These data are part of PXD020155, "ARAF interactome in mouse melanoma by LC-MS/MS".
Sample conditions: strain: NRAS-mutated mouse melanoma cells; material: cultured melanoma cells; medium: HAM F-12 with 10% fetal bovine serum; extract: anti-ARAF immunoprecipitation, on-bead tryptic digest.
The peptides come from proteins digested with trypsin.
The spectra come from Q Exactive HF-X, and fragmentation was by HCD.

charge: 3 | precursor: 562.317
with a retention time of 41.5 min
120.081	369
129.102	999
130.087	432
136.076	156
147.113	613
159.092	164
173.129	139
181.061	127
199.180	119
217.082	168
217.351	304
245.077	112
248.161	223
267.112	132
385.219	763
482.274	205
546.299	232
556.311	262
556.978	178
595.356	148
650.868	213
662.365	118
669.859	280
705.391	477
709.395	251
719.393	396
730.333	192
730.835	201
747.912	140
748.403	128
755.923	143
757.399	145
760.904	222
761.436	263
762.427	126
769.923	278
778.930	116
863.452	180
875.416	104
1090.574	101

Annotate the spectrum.
mz,ion
147.113,y1 +K
248.161,y2 +T
863.452,y8
1090.574,y10 +NL
650.868,y12++ +PI
385.219,b3 +RLD
482.274,b4 +P
595.356,b5 +I
709.395,b6 +N
669.859,b12++
719.393,b13++ +V
769.923,b14++ +T
129.102,y1-H2O
130.087,y1-NH3
755.923,y14-H2O++
760.904,b14-H2O++
556.311,precursor-H2O+++
217.082,internal TD

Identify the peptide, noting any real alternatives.
  RLDPINLTDRGSVTK (confidence 0.99)